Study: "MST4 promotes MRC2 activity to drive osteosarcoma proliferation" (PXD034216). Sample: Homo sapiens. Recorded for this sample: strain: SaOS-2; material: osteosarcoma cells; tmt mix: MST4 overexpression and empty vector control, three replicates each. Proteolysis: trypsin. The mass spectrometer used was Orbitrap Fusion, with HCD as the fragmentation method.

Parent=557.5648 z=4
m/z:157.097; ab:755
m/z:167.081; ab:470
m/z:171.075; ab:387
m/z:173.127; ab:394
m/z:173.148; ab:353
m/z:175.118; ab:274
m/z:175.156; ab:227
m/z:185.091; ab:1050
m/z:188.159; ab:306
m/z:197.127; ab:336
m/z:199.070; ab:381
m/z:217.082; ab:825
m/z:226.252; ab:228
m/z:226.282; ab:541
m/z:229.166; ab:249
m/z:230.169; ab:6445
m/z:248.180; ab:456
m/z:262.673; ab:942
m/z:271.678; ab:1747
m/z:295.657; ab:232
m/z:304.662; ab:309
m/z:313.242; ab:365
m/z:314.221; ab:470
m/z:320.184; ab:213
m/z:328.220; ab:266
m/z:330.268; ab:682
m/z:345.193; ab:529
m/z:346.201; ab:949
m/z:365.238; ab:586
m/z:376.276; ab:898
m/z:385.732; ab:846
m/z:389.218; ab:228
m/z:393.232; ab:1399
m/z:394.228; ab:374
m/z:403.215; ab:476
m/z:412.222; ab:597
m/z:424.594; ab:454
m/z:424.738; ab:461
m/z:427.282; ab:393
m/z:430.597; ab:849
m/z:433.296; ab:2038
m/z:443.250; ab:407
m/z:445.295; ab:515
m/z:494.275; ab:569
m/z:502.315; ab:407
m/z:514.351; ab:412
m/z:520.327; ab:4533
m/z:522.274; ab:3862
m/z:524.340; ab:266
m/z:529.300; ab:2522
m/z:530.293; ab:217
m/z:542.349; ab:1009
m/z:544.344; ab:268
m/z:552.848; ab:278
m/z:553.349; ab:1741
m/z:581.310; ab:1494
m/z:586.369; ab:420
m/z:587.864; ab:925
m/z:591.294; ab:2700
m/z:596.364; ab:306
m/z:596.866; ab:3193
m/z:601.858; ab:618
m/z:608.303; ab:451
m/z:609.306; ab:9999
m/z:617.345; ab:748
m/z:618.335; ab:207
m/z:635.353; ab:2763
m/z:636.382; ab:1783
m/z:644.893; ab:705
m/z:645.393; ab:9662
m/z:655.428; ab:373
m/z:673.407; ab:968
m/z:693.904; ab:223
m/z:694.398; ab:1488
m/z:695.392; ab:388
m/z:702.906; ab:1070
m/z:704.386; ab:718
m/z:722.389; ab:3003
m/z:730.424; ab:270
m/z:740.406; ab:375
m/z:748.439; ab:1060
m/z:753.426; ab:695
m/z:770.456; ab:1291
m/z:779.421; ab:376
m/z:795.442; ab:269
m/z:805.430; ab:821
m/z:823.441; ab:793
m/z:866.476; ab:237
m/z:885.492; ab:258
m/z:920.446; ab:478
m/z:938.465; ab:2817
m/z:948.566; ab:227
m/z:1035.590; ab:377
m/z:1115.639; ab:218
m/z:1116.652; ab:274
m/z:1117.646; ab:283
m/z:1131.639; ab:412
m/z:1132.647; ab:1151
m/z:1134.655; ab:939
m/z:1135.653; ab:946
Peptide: [TMT6plex]-YESLTDPSK[TMT6plex]LDSGK[TMT6plex], secure
PTMs: a TMT 6/10/11-plex tag on the N-terminus, a TMT 6/10/11-plex tag on K9 and a TMT 6/10/11-plex tag on K14 | Calculated monoisotopic mass: 2226.2352 Da | Precursor mass error: -2.3 ppm | Intensity explained: 75% | Backbone bonds with an ion: 13 of 13 | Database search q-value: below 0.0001 | Measured neutral mass: 2226.230 Da
Assigned peaks: b3 609.306, y8²⁺ 645.393, whole tag 230.169, y3 520.327, b2 522.274, y7²⁺ 596.866, b4 722.389, b6 938.465, y4 635.353, b3-H2O 591.294, y2 433.296, y8-H2O²⁺ 636.382, y6²⁺ 553.349, a3 581.310, y9-NH3²⁺ 694.398, b1 393.232, internal PSK[TMT6plex]LD 770.456, y9²⁺ 702.906, y5 748.439, internal PS 185.091, internal PSK[TMT6plex] 542.349, internal SK[TMT6plex]LD 673.407, y7-H2O²⁺ 587.864, y1 376.276, y8³⁺ 430.597, internal ES 217.082, b5-H2O 805.430, b5 823.441, internal PS-CO 157.097, y4-H2O 617.345, b4-H2O 704.386, y10²⁺ 753.426, a1 365.238, a2 494.275, internal SK[TMT6plex] 445.295, b6-H2O 920.446, internal PS-H2O 167.081, y3-H2O 502.315, internal SK[TMT6plex]-H2O 427.282, internal ES-H2O 199.070, b9²⁺ 740.406, internal PSK[TMT6plex]L 655.428, y5-H2O 730.424, a5 795.442, y6-H2O²⁺ 544.344, internal PSK[TMT6plex]-H2O 524.340, y9-H2O²⁺ 693.904